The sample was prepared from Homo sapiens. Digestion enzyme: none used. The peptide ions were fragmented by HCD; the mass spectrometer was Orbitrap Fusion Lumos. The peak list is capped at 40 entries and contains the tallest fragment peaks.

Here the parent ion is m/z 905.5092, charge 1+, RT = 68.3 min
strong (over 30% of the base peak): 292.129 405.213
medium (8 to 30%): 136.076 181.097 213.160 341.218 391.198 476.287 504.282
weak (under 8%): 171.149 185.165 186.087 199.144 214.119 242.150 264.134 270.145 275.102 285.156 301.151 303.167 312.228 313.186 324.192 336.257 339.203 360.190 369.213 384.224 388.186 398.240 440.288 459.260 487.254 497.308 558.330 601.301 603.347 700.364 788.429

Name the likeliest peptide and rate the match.
* YQLVVNAV (0.99)

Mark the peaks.
- y3, 303.167
- b2, 292.129
- b3, 405.213
- b4, 504.282
- b5, 603.347
- b7, 788.429
- y3-H2O, 285.156
- y4-H2O, 384.224
- b4-NH3, 487.254
- b6-NH3, 700.364
- a2, 264.134
- a4, 476.287
- VV-CO internal, 171.149
- LV-CO internal, 185.165
- NA internal, 186.087
- VV internal, 199.144
- LV internal, 213.160
- VN internal, 214.119
- QL internal, 242.150
- LVV internal, 312.228
- VVN internal, 313.186
- QLV internal, 341.218
- QLVV internal, 440.288
- Y immonium, 136.076

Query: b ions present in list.
b2, b3, b4, b5 and b7.